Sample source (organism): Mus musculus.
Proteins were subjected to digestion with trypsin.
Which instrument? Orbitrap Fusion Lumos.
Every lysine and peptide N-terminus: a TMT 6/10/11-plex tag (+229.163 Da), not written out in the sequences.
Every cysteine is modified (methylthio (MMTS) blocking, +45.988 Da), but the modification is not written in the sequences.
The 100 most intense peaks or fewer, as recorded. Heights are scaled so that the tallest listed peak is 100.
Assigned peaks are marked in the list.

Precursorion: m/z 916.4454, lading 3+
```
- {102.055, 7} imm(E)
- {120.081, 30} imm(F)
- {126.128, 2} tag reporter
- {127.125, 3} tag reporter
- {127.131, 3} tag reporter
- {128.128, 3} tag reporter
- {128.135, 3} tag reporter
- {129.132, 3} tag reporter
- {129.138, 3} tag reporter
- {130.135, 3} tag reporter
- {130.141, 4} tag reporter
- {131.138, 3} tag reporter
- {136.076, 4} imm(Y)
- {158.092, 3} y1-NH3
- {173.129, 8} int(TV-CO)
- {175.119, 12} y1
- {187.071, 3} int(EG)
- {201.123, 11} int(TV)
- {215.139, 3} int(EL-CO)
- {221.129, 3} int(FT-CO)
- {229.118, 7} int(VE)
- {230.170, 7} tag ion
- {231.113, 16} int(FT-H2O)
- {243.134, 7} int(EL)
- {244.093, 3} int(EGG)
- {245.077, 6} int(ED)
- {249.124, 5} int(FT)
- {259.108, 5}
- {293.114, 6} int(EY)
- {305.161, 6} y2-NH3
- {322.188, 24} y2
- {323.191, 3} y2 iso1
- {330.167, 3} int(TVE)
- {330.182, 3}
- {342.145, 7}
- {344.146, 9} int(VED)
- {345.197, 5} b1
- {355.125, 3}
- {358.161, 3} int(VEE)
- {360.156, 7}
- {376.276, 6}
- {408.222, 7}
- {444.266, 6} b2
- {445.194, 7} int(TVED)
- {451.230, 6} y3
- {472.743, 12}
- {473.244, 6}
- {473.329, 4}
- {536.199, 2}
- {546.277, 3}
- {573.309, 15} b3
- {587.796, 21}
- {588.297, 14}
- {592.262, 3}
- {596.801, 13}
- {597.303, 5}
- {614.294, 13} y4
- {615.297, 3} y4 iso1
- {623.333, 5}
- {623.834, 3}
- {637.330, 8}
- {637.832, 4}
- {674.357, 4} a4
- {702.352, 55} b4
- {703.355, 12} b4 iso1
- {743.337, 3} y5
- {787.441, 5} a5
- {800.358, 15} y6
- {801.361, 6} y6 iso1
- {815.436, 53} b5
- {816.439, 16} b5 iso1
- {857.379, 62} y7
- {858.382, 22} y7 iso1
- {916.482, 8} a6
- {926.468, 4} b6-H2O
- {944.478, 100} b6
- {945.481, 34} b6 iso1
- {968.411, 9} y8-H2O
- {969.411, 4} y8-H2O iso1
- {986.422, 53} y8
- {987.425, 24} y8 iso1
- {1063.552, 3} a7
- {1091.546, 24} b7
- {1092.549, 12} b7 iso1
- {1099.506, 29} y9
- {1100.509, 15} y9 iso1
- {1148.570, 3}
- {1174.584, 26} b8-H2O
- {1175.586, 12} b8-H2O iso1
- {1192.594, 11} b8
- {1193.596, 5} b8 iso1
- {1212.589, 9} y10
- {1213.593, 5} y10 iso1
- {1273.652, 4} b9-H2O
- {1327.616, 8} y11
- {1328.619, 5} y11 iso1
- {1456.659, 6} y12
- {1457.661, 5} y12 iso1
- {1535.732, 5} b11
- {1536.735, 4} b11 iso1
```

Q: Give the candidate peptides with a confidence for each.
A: DVEELEFTVEDLIEGGEYEFR (0.99)

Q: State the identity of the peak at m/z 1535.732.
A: mz=1535.732; ion=b11; description=the first 11 residues (DVEELEFTVED), charge 1+